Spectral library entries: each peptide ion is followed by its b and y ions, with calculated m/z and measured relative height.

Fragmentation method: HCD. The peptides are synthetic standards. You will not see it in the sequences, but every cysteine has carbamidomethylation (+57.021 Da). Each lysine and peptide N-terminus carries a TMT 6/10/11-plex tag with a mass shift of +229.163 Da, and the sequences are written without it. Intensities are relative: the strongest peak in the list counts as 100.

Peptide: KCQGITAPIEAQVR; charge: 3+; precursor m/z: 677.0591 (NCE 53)
175.119 100 y1
274.187 17 y2
294.218 14 b1 2+
374.233 18 b2 2+
402.246 6 y3
438.262 49 b3 2+
466.773 84 b4 2+
473.283 44 y4
523.315 36 b5 2+
573.839 36 b6 2+
587.428 15 b1
602.326 15 y5
609.357 16 b7 2+
715.410 8 y6
812.462 10 y7
875.517 5 b3
883.500 4 y8
932.539 8 b4
984.547 2 y9

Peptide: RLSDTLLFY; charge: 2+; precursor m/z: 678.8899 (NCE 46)
182.081 13 y1
329.150 7 y2
351.211 100 b4 2+
386.271 12 b1
401.735 23 b5 2+
458.277 9 b6 2+
499.355 2 b2
514.819 1 b7 2+
586.387 5 b3
701.414 75 b4
802.462 27 b5
915.546 13 b6
1028.630 2 b7

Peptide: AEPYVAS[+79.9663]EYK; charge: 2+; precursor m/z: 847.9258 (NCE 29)
301.207 28 b1
376.276 34 y1
430.250 100 b2
527.303 3 b3
539.339 19 y2
668.382 13 y3
690.366 16 b4
789.434 29 b5
860.472 11 b6
1265.602 5 y8

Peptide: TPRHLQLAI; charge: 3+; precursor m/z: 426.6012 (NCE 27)
132.102 19 y1
203.139 9 y2
361.219 3 b4 2+
417.761 9 b5 2+
481.790 100 b6 2+
538.332 82 b7 2+
573.851 81 b8 2+

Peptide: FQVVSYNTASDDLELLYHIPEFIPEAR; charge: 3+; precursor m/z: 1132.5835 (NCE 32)
175.119 6 y1
246.156 14 y2
377.239 5 b1
472.251 15 y4
505.297 7 b2
604.366 10 b3
604.825 6 y10 2+
686.356 4 y11 2+
703.434 23 b4
732.404 6 y6
790.466 7 b5
920.504 5 y15 2+
953.529 9 b6
958.499 100 y8
1067.572 7 b7
1071.583 19 y9
1163.084 12 b18 2+
1168.620 6 b8
1208.642 16 y10
1219.626 8 b19 2+
1239.657 9 b9
1371.706 13 y11
1484.790 6 y12
1556.743 4 b12

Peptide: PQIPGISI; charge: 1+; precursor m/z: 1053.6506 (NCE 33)
455.282 89 b2
486.292 8 y5
568.366 100 b3
599.376 2 y6
665.418 2 b4
722.440 9 b5
835.524 13 b6
922.556 5 b7

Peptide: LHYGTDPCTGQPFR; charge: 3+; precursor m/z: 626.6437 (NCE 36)
175.119 18 y1
240.660 18 b2 2+
322.187 15 y2
343.254 30 b1
350.703 28 b4 2+
401.226 9 b5 2+
419.240 33 y3
458.740 63 b6 2+
480.313 90 b2
481.729 22 y8 2+
547.299 5 y4
604.320 39 y5
643.377 15 b3
700.398 10 b4
705.368 56 y6
801.446 6 b5
865.398 41 y7
916.473 43 b6
962.451 100 y8
1077.478 2 y9
1235.547 3 y11

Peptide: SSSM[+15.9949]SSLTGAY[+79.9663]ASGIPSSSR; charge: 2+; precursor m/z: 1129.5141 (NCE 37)
175.119 21 y1
262.151 12 y2
317.202 19 b1
349.183 10 y3
404.234 14 b2
436.215 7 y4
491.266 19 b3
533.268 100 y5
646.352 7 y6
703.373 15 y7
790.405 9 y8
812.366 8 b6
861.442 26 y9
925.450 4 b7
1026.497 8 b8
1104.472 8 y10
1232.531 19 y12
1333.578 18 y13
1533.694 8 y15
1620.727 6 y16

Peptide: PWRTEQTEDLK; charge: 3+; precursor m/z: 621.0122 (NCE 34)
335.205 9 b3 2+
376.276 51 y1
385.729 5 b4 2+
450.250 34 b5 2+
489.360 84 y2
513.302 10 b2
514.280 15 b6 2+
564.804 9 b7 2+
604.387 41 y3
629.325 25 b8 2+
686.838 100 b9 2+
733.429 21 y4
743.380 11 b10 2+
767.907 5 y10 2+
834.477 18 y5
899.494 4 b5
962.536 10 y6
1372.669 4 b9

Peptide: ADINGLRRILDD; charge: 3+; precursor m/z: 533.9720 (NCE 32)
134.045 12 y1
249.072 21 y2
301.207 4 b1
362.156 2 y3
416.234 84 b2
479.277 32 y8 2+
485.288 5 b7 2+
529.318 23 b3
536.299 2 y9 2+
563.338 4 b8 2+
592.841 100 y10 2+
631.341 4 y5
643.361 5 b4
650.354 4 y11 2+
700.383 9 b5

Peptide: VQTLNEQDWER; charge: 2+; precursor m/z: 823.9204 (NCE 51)
175.119 100 y1
304.162 11 y2
329.239 76 b1
457.297 70 b2
490.241 31 y3
558.345 37 b3
605.268 2 y4
671.429 8 b4
733.326 2 y5
785.472 8 b5

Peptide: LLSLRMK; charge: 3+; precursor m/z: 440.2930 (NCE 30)
254.162 7 y2 2+
343.254 37 b1
376.276 100 y1
388.754 9 y4 2+
406.781 60 b5 2+
456.338 37 b2
472.302 12 b6 2+
488.812 37 y6 2+
507.316 98 y2
543.370 93 b3
656.454 28 b4

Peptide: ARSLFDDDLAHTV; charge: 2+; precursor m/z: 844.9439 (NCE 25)
356.193 22 y3
655.341 11 y6
667.351 22 b10 2+
735.881 100 b11 2+
770.368 11 y7
786.404 67 b12 2+
919.520 22 b6
1034.547 11 b7
1149.574 22 b8
1333.695 33 b10